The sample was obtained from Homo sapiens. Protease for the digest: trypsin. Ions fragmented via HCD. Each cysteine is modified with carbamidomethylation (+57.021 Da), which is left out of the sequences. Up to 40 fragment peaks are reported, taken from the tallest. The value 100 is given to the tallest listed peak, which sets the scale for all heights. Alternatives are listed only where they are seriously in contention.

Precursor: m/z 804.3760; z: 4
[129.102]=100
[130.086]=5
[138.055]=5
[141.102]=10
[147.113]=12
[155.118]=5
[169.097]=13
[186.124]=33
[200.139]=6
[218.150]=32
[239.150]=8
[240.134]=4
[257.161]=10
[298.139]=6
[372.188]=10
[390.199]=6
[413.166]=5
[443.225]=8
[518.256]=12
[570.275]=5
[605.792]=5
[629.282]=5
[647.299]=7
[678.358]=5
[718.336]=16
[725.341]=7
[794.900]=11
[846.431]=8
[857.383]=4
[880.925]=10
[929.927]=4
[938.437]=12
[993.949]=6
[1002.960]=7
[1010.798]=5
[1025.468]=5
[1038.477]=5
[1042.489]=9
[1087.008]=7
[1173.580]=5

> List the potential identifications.
GKADAGKEGNNPAEN(deam)GDAKTDQAQKAEGAGDAK
Match confidence: 99%

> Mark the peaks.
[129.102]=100 y1-18
[130.086]=5 y1-17
[138.055]=5 ?
[141.102]=10 ?
[147.113]=12 y1
[155.118]=5 ?
[169.097]=13 b2-17
[186.124]=33 b2
[200.139]=6 y2-18
[218.150]=32 y2
[239.150]=8 b3-18
[240.134]=4 b3-17
[257.161]=10 b3
[298.139]=6 internal PAE
[372.188]=10 b4
[390.199]=6 y4
[413.166]=5 internal PAEN(deam)
[443.225]=8 b5
[518.256]=12 y6
[570.275]=5 b12^2
[605.792]=5 b13^2
[629.282]=5 y7-18
[647.299]=7 y7
[678.358]=5 ?
[718.336]=16 y8
[725.341]=7 ?
[794.900]=11 y16^2
[846.431]=8 y9
[857.383]=4 ?
[880.925]=10 y18^2
[929.927]=4 y19-17^2
[938.437]=12 y19^2
[993.949]=6 y20-18^2
[1002.960]=7 y20^2
[1010.798]=5 ?
[1025.468]=5 b11-17
[1038.477]=5 y21^2
[1042.489]=9 b11
[1087.008]=7 y22^2
[1173.580]=5 y12

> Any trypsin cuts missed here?
4 found, after K2, K7, K19 and K25.

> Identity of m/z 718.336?
The annotation at m/z 718.336 is y8, which stands for the last 8 residues (AEGAGDAK), charge 1+.

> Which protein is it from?
Non-histone chromosomal protein HMG-17 (HMGN2, P05204), residues 58 to 90.